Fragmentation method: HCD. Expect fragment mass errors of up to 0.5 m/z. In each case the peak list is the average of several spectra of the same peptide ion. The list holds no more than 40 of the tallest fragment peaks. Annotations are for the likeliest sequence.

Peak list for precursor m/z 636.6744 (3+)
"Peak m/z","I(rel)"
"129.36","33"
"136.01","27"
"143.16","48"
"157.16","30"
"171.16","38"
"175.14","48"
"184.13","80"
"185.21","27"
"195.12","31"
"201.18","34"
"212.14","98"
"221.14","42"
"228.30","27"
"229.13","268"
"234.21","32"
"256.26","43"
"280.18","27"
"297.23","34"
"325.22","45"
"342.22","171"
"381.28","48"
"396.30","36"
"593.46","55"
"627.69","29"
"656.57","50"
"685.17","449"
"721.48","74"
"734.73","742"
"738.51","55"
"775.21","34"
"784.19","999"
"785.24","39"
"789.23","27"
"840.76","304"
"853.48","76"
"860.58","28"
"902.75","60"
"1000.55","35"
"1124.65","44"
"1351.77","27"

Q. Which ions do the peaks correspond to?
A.
136.01,Y immonium
157.16,y1-H2O+
175.14,y1+
201.18,a2+
212.14,b2-NH3+
229.13,b2+
325.22,b3-NH3+
342.22,b3+
656.57,y11++
685.17,y12++
721.48,y6+
734.73,y13++
784.19,y14++
840.76,y15++
860.58,y7-NH3+
1124.65,y9-NH3+
1351.77,y12-NH3+

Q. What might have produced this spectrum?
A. NNIVVGGITYRPYASQR
Confidence in the match: 0.99

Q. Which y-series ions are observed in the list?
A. y1, y6, y11, y12, y13, y14 and y15.